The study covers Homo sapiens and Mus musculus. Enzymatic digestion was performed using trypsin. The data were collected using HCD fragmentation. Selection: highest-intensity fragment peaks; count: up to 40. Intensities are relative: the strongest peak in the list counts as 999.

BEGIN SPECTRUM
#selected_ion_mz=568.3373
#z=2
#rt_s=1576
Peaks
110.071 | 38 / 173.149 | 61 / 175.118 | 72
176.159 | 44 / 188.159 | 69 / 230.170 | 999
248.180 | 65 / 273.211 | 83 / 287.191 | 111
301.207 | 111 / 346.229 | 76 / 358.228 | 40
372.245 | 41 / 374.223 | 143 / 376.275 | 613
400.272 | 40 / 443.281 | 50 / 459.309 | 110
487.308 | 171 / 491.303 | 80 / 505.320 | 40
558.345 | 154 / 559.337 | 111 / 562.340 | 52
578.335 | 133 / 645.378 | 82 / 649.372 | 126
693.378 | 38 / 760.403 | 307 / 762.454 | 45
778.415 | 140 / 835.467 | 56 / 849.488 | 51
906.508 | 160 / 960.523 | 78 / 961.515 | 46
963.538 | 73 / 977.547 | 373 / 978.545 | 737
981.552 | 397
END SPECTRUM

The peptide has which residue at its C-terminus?
Lysine [K].

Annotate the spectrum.
intact tag 230.170, b1 287.191, a2 346.229, b2 374.223, y1 376.275, a3 459.309, b3 487.308, y2 491.303, b4 558.345, p-18^2 559.337, y3 578.335, b5 645.378, y4 649.372, b6 760.403, y5 762.454, y6 849.488

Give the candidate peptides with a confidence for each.
[TMT6plex]-GSLASDK[TMT6plex]
P(correct): 99%

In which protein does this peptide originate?
Dedicator of cytokinesis protein 11 (Dock11, A2AF47, Mus musculus), residues 1213 to 1219.